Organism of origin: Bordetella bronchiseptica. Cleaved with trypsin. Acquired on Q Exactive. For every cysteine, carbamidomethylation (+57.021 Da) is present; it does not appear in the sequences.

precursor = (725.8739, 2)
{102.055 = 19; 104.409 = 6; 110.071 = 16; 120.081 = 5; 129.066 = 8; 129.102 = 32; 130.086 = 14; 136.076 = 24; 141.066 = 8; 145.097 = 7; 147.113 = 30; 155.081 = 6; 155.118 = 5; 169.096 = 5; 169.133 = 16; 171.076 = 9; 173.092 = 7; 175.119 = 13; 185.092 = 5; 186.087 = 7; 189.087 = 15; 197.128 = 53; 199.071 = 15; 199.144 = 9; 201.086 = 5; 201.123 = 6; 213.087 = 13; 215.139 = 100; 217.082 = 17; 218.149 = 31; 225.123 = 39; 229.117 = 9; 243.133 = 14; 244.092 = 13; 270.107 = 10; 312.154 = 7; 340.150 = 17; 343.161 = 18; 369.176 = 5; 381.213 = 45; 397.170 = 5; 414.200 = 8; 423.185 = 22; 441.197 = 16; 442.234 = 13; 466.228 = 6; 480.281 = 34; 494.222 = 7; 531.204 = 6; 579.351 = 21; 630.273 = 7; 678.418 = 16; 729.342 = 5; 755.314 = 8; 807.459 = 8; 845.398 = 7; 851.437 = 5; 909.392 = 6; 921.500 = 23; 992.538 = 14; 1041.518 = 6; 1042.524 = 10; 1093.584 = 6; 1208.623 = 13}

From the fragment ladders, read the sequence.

With m/z 725.8739 and charge 2+, the precursor has a neutral mass of 1449.733 Da.

y series read C-terminus first; origin at water plus a proton (19.018):
y1 147.113: +128.095 = K
y2 218.149: +71.036 = A
y3 381.213: +163.064 = Y
y4 480.281: +99.068 = V
y5 579.351: +99.070 = V
y6 678.418: +99.067 = V
y7 807.459: +129.041 = E
y8 921.500: +114.041 = N
y9 992.538: +71.038 = A
y10 1093.584: +101.046 = T
y11 1208.623: +115.039 = D
Delta mass, final y ion to intact peptide (MH+): 242.12 = a gap that could be E + L/I, or N + Q

Sequence with mass gaps: (242.12 Da)DTANEVVVYAK.

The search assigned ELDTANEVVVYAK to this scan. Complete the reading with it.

EL weighs 242.127, for the gap of 242.12.
Calculated mass 1449.735 Da; observed 1449.733 Da.

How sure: 0.99
Fragment ions:
- a2, 215.14
- y3, 381.21
- b2-H2O, 225.12
- y4, 480.28
- y1-H2O, 129.10
- y2, 218.15
- y1, 147.11
- imm. Y, 136.08
- y8, 921.50
- y5, 579.35
- a1, 102.06
- int NEV, 343.16
- b3-H2O, 340.15
- int DT, 217.08
- y6, 678.42
- b4-H2O, 441.20
- int DT-CO, 189.09
- int DT-H2O, 199.07
- b2, 243.13
- y1-NH3, 130.09
- y9, 992.54
- int NE, 244.09
- y11, 1208.62
- int VV, 199.14
- int LD, 229.12
- y7, 807.46
- b7-H2O, 755.31
- int ANEV, 414.20
- int TA-CO, 145.10
- int AN, 186.09
- int TA, 173.09
- y10, 1093.58
- y2-NH3, 201.12
- int TA-H2O, 155.08